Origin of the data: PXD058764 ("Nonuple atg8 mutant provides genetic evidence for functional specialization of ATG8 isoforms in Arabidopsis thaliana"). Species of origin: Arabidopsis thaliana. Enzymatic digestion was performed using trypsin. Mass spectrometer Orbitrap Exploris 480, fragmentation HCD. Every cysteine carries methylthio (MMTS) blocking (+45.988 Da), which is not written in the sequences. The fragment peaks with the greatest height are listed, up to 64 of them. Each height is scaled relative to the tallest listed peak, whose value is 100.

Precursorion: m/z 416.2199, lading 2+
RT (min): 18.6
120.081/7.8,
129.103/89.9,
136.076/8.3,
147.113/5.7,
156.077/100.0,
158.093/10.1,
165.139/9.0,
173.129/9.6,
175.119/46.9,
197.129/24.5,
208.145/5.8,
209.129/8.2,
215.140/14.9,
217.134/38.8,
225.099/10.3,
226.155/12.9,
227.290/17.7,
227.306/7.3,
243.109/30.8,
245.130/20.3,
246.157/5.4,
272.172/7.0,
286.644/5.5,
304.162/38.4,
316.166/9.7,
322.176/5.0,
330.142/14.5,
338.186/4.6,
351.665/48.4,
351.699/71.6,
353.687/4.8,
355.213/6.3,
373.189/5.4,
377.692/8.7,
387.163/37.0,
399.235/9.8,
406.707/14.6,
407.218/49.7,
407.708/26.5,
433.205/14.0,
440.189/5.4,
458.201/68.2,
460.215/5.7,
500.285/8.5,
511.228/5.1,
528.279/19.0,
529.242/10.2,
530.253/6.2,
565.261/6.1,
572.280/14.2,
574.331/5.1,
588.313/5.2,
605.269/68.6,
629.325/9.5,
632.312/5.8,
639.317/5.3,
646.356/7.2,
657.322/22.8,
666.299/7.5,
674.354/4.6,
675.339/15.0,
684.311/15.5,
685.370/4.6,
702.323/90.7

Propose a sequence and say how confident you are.
1) KAAQEER (prob. 0.90)

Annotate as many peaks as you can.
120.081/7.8 [unknown],
129.103/89.9 [unknown],
136.076/8.3 [unknown],
147.113/5.7 [unknown],
156.077/100.0 [unknown],
158.093/10.1 [y1-NH3],
165.139/9.0 [unknown],
173.129/9.6 [unknown],
175.119/46.9 [y1],
197.129/24.5 [unknown],
208.145/5.8 [unknown],
209.129/8.2 [unknown],
215.140/14.9 [unknown],
217.134/38.8 [unknown],
225.099/10.3 [unknown],
226.155/12.9 [unknown],
227.290/17.7 [unknown],
227.306/7.3 [unknown],
243.109/30.8 [unknown],
245.130/20.3 [unknown],
246.157/5.4 [unknown],
272.172/7.0 [unknown],
286.644/5.5 [unknown],
304.162/38.4 [y2],
316.166/9.7 [unknown],
322.176/5.0 [unknown],
330.142/14.5 [unknown],
338.186/4.6 [unknown],
351.665/48.4 [unknown],
351.699/71.6 [unknown],
353.687/4.8 [unknown],
355.213/6.3 [unknown],
373.189/5.4 [unknown],
377.692/8.7 [unknown],
387.163/37.0 [unknown],
399.235/9.8 [b4],
406.707/14.6 [unknown],
407.218/49.7 [prec-H2O^2+],
407.708/26.5 [prec-NH3^2+],
433.205/14.0 [y3],
440.189/5.4 [unknown],
458.201/68.2 [unknown],
460.215/5.7 [unknown],
500.285/8.5 [a5],
511.228/5.1 [unknown],
528.279/19.0 [b5],
529.242/10.2 [unknown],
530.253/6.2 [unknown],
565.261/6.1 [unknown],
572.280/14.2 [unknown],
574.331/5.1 [unknown],
588.313/5.2 [unknown],
605.269/68.6 [unknown],
629.325/9.5 [a6],
632.312/5.8 [unknown],
639.317/5.3 [b6-H2O],
646.356/7.2 [unknown],
657.322/22.8 [b6],
666.299/7.5 [unknown],
674.354/4.6 [unknown],
675.339/15.0 [unknown],
684.311/15.5 [unknown],
685.370/4.6 [unknown],
702.323/90.7 [unknown]

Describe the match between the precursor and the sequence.
Calc. m/z 416.2196, error +0.7 ppm.

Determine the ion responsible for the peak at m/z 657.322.
m/z 657.322 corresponds to b6, i.e. the first 6 residues (KAAQEE), charge 1+.